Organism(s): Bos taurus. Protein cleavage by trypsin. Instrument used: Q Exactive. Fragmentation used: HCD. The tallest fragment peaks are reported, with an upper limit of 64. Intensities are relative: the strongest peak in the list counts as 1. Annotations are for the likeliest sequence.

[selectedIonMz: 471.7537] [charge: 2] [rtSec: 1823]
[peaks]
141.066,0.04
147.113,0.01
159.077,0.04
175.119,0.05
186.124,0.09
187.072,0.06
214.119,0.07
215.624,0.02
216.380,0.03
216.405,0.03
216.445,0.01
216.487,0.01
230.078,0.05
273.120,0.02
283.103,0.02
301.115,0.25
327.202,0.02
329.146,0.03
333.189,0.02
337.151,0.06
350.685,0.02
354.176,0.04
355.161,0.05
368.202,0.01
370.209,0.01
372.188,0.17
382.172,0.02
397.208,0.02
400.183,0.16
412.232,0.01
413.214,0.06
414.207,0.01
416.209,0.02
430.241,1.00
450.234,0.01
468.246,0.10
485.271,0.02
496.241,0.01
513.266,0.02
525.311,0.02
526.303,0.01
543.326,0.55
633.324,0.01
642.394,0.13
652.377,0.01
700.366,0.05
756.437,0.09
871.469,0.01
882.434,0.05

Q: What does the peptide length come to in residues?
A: The peptide has 9 residues.

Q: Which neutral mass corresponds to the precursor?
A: Using (m/z − 1.00728) × 2, the mass is 941.493 Da.

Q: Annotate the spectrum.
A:
| m/z | ion |
|---|---|
| 430.241 | y_4 |
| 543.326 | y_5 |
| 301.115 | b_3 |
| 372.188 | a_4 |
| 400.183 | b_4 |
| 642.394 | y_6 |
| 186.124 | int NV-CO |
| 756.437 | y_7 |
| 214.119 | int NV |
| 187.072 | b_2 |
| 413.214 | y_4-NH3 |
| 175.119 | y_1 |
| 230.078 | int DN |
| 159.077 | a_2 |
| 329.146 | int DNV |
| 525.311 | y_5-H2O |
| 273.120 | a_3 |
| 283.103 | b_3-H2O |
| 327.202 | int NVI |
| 215.624 | y_4(2+) |
| 513.266 | b_5 |
| 382.172 | b_4-H2O |
| 485.271 | a_5 |
| 333.189 | y_3 |
| 526.303 | y_5-NH3 |
| 496.241 | b_5-NH3 |
| 871.469 | y_8 |
| 370.209 | y_7-NH3(2+) |
| 412.232 | y_4-H2O |

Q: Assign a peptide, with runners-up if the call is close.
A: ADNVIPGTR
Confidence: very high, 99%
Alternatives: none found

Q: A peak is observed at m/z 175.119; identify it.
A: The annotation at m/z 175.119 is y_1, which stands for the last residue (R), charge 1+.